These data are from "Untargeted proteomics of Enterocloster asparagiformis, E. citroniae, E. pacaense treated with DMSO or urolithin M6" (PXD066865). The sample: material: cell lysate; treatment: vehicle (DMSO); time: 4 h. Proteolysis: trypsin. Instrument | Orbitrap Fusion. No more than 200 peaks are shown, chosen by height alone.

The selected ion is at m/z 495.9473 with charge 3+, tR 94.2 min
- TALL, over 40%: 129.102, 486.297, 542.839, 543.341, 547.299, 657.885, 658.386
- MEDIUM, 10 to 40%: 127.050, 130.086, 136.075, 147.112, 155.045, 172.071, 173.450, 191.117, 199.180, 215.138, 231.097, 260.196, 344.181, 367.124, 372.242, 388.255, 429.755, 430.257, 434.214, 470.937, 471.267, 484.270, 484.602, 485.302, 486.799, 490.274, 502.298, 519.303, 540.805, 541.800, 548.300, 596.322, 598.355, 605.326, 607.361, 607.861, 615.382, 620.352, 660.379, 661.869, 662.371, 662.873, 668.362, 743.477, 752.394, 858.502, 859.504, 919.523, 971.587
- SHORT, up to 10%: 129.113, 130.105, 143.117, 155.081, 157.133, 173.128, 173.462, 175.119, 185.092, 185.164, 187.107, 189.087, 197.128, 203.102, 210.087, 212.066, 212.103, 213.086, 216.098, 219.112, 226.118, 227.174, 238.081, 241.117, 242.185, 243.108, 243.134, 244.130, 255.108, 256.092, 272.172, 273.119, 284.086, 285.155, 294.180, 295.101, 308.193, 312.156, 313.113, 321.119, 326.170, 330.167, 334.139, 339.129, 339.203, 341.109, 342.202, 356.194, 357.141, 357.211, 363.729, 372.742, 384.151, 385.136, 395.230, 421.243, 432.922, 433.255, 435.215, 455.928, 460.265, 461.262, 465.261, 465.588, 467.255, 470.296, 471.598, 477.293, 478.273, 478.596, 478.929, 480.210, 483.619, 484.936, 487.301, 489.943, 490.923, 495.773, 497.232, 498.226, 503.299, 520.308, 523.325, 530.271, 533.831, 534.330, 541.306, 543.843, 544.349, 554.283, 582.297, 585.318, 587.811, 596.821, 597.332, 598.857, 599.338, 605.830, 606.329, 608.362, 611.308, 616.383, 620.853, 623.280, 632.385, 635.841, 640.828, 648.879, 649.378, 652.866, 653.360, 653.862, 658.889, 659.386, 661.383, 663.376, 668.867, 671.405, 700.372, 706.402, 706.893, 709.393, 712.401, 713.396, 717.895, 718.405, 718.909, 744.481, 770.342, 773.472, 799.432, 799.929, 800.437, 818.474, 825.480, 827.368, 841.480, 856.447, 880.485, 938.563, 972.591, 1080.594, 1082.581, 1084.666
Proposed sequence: GNTELLDKINGALK
Match confidence: 99%
Formula: C64H112N18O22 | Mass error: +0.1 ppm | Order not shown by the fragments: G1-N2, G11-A12
Peaks accounted for: y1 +K (147.11) | y2 +L (260.20) | y4 +GA (388.26) | y5 +N (502.30) | y6 +I (615.38) | y6^2 (308.19) | y7 +K (743.48) | y7^2 (372.24) | y8 +D (858.50) | y8^2 (429.76) | y9 +L (971.59) | y9^2 (486.30) | y10 +L (1084.67) | y10^2 (542.84) | y11^2 +E (607.36) | y12^2 +T (657.89) | b2 +GN (172.07) | b3 +T (273.12) | y1-18 (129.10) | y1-17 (130.09) | y2-18 (242.19) | y6-17 (598.36) | y7-17^2 (363.73) | y8-17 (841.48) | y8-17^2 (421.24) | y9-18^2 (477.29) | y10-18^2 (533.83) | y10-17^2 (534.33) | y12-18^2 (648.88) | b2-17 (155.05) | b3-18 (255.11) | b3-17 (256.09) | b4-18 (384.15) | b4-17 (385.14) | b6-17 (611.31) | parent-18^3 (489.94) | parent-17^3 (490.27) | int. LL-28 (199.18) | int. TE-28 (203.10) | int. TE-18 (213.09) | int. EL-28 (215.14) | int. NT (216.10) | int. LL (227.17) | int. TE (231.10) | int. NGA (243.11) | int. EL (243.13) | int. DK (244.13) | int. ING (285.16) | int. TEL-18 (326.17) | int. LLD (342.20) | int. TEL (344.18) | int. INGA (356.19) | int. LDK (357.21) | int. LLDK (470.30) | y1-18 M+1 (130.11) | y7^2 M+1 (372.74) | y8^2 M+1 (430.26) | y9^2 M+1 (486.80) | y9^2 M+2 (487.30) | y5 M+1 (503.30) | y10^2 M+1 (543.34) | y10^2 M+2 (543.84) | y10^2 M+3 (544.35) | y11^2 M+1 (607.86) | y11^2 M+2 (608.36) | y6 M+1 (616.38) | y12-18^2 M+1 (649.38) | y12^2 M+1 (658.39) | y12^2 M+2 (658.89) | y12^2 M+3 (659.39) | y7 M+1 (744.48) | y8 M+1 (859.50) | y9 M+1 (972.59)